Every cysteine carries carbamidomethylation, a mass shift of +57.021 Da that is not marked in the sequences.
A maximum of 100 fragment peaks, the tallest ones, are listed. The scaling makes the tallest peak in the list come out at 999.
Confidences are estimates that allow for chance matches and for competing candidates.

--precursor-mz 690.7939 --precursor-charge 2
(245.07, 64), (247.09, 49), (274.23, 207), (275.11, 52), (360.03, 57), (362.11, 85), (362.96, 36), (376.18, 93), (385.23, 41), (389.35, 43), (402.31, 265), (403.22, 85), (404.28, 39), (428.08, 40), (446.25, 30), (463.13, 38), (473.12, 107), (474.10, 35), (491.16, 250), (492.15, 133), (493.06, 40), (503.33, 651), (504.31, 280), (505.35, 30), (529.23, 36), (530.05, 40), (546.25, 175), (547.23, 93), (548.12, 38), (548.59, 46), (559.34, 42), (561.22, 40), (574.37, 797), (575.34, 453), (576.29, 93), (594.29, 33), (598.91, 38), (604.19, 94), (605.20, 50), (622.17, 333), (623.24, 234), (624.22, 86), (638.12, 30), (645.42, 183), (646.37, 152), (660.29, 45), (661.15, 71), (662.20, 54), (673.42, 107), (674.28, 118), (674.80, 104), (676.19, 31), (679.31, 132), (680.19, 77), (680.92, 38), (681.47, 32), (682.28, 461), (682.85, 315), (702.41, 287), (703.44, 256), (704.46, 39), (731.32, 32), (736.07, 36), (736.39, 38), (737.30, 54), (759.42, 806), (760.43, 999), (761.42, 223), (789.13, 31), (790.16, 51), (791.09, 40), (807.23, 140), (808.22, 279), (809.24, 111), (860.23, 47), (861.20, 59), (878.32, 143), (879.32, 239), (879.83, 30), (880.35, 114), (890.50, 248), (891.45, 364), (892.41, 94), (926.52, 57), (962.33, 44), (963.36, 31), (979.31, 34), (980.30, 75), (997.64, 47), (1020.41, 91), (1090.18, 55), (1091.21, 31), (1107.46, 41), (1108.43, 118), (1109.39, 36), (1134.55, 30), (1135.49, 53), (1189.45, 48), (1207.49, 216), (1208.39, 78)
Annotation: 274.23 (y2 +VR); 402.31 (y3 +Q); 503.33 (y4 +T); 574.37 (y5 +A); 645.42 (y6 +A); 702.41 (y7 +G); 759.42 (y8 +G); 890.50 (y9 +M); 1134.55 (y11 +DE); 247.09 (b2 +MD); 362.11 (b3 +D); 491.16 (b4 +E); 622.17 (b5 +M); 679.31 (b6 +G); 736.39 (b7 +G); 807.23 (b8 +A); 878.32 (b9 +A); 979.31 (b10 +T); 1107.46 (b11 +Q); 385.23 (y3-NH3); 473.12 (b4-H2O); 604.19 (b5-H2O); 661.15 (b6-H2O); 1189.45 (b12-NH3); 463.13 (a4); 594.29 (a5); 682.28 (p-H2O^2); 403.22 (y3 iso1); 474.10 (b4-H2O iso1); 504.31 (y4 iso1); 680.19 (b6 iso1)
Interpretation: MDDEMGGAATQVR
How sure: high, 99%
Modifications: none
Precursor error: -5.6 ppm
Backbone bonds with an ion: 10 of 12
Precursor neutral mass: 1379.573 Da
Residues the ladder does not order: M1-D2, V12-R13

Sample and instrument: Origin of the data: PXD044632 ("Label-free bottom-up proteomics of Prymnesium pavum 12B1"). Sample species: Prymnesium parvum. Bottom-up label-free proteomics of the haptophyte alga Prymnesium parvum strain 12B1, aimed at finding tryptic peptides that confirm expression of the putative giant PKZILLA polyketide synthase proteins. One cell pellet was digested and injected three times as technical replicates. Experimental condition: strain: 12B1; material: lyophilized cell pellet; extract: tryptic peptides (urea/SDS lysate). Digestion of the proteins employed trypsin. Peptides were fragmented with CID and the spectra were recorded on Orbitrap Fusion. Expect fragment mass errors of up to 0.5 m/z.